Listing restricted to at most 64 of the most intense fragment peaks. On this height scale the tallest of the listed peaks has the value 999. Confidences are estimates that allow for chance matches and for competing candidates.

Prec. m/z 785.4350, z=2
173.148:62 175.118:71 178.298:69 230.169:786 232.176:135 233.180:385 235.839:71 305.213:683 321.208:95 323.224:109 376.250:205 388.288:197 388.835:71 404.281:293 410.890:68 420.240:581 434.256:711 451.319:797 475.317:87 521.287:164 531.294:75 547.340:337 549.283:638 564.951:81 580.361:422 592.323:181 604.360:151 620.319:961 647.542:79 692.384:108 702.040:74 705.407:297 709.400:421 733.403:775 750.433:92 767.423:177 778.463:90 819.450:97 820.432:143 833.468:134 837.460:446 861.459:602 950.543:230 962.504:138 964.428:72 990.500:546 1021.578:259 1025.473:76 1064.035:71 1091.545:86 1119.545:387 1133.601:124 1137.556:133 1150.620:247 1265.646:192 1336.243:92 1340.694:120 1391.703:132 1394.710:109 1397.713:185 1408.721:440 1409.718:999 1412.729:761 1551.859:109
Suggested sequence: (+304.21)-DEALQEEK(+304.21) [confident, 99%]
Molecular formula: C55[13C]14H114N12[15N]4O24
Calculated monoisotopic mass: 1568.8543 Da
Precursor mass error: +0.7 ppm
Explained intensity: 53%
Cleavages seen: 7 of 7
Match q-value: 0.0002
From protein: Golgb1 protein (Golgb1, B2RWW2)
Organism: Mus musculus
Stretches of unproven order: none
Labelled peaks: 305.213 (intact tag), 420.240 (b1), 451.319 (y1), 521.287 (a2), 549.283 (b2), 580.361 (y2), 592.323 (a3), 620.319 (b3), 705.407 (a4), 709.400 (y3), 733.403 (b4), 819.450 (y4-H2O), 820.432 (y4-NH3), 833.468 (a5), 837.460 (y4), 861.459 (b5), 950.543 (y5), 962.504 (a6), 990.500 (b6), 1021.578 (y6), 1091.545 (a7), 1119.545 (b7), 1133.601 (y7-NH3), 1150.620 (y7)

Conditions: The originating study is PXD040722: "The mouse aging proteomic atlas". Species sampled: Mus musculus. Conditions of this sample: strain: C57BL/6J; genotype: wild type; mixed in run: ages 6, 15, 24 and 30 months. The digesting enzyme was trypsin. Data acquired on Orbitrap Fusion Lumos.